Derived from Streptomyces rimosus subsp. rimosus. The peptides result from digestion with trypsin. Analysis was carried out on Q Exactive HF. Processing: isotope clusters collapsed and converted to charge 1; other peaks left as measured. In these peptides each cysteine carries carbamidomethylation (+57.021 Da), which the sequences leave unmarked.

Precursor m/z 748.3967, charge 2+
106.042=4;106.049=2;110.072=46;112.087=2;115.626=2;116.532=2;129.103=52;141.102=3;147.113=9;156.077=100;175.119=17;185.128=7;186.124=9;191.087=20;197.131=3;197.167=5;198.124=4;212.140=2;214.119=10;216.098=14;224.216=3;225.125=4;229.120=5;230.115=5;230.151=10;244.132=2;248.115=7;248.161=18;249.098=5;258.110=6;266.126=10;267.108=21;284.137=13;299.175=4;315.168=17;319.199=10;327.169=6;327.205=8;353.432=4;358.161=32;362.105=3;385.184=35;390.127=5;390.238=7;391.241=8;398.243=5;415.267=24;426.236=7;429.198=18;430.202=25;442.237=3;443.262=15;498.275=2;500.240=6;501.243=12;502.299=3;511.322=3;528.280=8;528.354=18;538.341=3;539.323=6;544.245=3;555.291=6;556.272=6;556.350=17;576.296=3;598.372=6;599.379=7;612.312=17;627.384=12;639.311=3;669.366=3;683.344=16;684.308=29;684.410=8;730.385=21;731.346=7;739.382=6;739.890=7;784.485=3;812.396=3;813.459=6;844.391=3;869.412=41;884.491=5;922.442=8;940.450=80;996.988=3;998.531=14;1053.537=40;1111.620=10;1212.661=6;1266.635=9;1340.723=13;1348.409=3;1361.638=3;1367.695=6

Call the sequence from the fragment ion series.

The 2+ precursor at m/z 748.3967 corresponds to a neutral mass of 1494.779 Da.

y series | from C-terminus | start H2O + H+ (19.018):
y1 156.077: +137.059 = H
y2 284.137: +128.060 = Q
y3 385.184: +101.047 = T
y4 498.275: +113.091 = L/I
y5 555.291: +57.016 = G
y6 612.312: +57.021 = G
y7 683.344: +71.032 = A
y8 812.396: +129.052 = E
y9 869.412: +57.016 = G
y10 940.450: +71.038 = A
y11 1053.537: +113.087 = L/I
y13 1266.635: +213.098 = a gap consistent with N + V
y14 1367.695: +101.060 = T
From the last y ion to the intact peptide (MH+): 128.09 = K

b series from the N-terminal end, starting value H+ (1.007):
b2 230.151: +229.144 = a gap consistent with K + T
b4 443.262: +213.111 = a gap consistent with G + R, or N + V
b5 556.350: +113.088 = L/I
b6 627.384: +71.034 = A
b7 684.410: +57.026 = G
b8 813.459: +129.049 = E
b9 884.491: +71.032 = A
b(n) 998.531: +114.040 = tentatively N, or G + G
b(n) 1111.620: +113.089 = L/I
b(n) 1212.661: +101.041 = T
b(n) 1340.723: +128.062 = Q
Interval from the last b ion to the full peptide (MH+ less H2O): 137.05 = H

Putting the steps together: KT<213.111>LAGEAGGLTQH. This is not a full sequence. Any L could be I.

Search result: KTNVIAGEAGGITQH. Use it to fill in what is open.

NV accounts for the 213.111 gap (calc. 213.111).
Peptide mass: 1494.779 Da (calculated).

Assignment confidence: very strong, 99%
Assignments: 156.08 [y1], 284.14 [y2], 385.18 [y3], 498.28 [y4], 555.29 [y5], 612.31 [y6], 683.34 [y7], 812.40 [y8], 869.41 [y9], 940.45 [y10], 1053.54 [y11], 1266.64 [y13], 1367.70 [y14], 230.15 [b2], 443.26 [b4], 556.35 [b5], 627.38 [b6], 684.41 [b7], 813.46 [b8], 884.49 [b9], 998.53 [b11], 1111.62 [b12], 1212.66 [b13], 1340.72 [b14], 266.13 [y2-H2O], 267.11 [y2-NH3], 922.44 [y10-H2O], 212.14 [b2-H2O], 327.17 [b3-NH3], 426.24 [b4-NH3], 538.34 [b5-H2O], 539.32 [b5-NH3], 415.27 [a4], 528.35 [a5], 739.89 [precursor-NH3^2], 185.13 [internal IA], 186.12 [internal NV-CO], 214.12 [internal NV], 216.10 [internal TN], 230.12 [internal TQ], 258.11 [internal AGE], 299.18 [internal AGGI], 315.17 [internal TNV], 327.21 [internal NVI], 398.24 [internal NVIA], 110.07 [H immonium]